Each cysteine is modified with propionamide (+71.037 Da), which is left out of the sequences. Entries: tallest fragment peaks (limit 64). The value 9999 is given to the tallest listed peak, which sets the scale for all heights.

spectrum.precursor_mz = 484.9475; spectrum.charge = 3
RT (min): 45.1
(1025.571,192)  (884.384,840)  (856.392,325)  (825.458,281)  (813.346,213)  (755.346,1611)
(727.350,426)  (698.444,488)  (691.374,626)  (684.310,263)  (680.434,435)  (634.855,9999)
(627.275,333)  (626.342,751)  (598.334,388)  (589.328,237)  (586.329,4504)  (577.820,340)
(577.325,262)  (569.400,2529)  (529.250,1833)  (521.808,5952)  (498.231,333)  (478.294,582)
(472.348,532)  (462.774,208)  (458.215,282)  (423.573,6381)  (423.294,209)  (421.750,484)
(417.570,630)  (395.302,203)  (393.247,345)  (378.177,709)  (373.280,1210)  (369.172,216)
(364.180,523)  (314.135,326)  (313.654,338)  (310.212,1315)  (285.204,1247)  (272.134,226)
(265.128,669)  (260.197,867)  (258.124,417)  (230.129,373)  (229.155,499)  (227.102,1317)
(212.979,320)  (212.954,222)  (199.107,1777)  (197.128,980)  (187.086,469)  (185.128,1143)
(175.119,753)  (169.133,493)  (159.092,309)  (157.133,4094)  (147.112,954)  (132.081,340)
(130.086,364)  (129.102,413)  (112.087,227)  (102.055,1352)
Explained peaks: 175.119 = y1 +R, 421.750 = y7++, 478.294 = y8++ +L, 521.808 = y9++ +S, 586.329 = y10++ +E, 634.855 = y11++ +P, 423.573 = y11+++, 185.128 = b2 +AL, 577.325 = y10-H2O++, 577.820 = y10-NH3++, 626.342 = y11-NH3++, 157.133 = a2, 199.107 = internal PE-CO, 227.102 = internal PE, 314.135 = internal PES, 102.055 = imm. E, 112.087 = imm. R-NH3
Leading candidate: ALPESLAQQALRR [0.99]
Chemical formula: C62H109N21O19
Calculated mass: 1451.8209 Da
Share of listed intensity explained: 60%
Cleavages seen: 6 of 12
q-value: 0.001
From protein: N(G),N(G)-dimethylarginine dimethylaminohydrolase 1 (DDAH1, P56965)
Location: 20-32
Likely also present: AWRDPEEPVLLK, charge 3, m/z 484.93; its peaks: 147.112 = y1, 258.124 = b2, 260.197 = y2, 373.280 = y3, 472.348 = y4, 529.250 = b4, 569.400 = y5, 698.444 = y6, 755.346 = b6, 884.384 = b7

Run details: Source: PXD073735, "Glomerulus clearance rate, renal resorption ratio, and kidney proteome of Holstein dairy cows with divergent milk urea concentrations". Taxonomy: Bos taurus. For digestion, trypsin was used. The measurements were made on Q Exactive HF.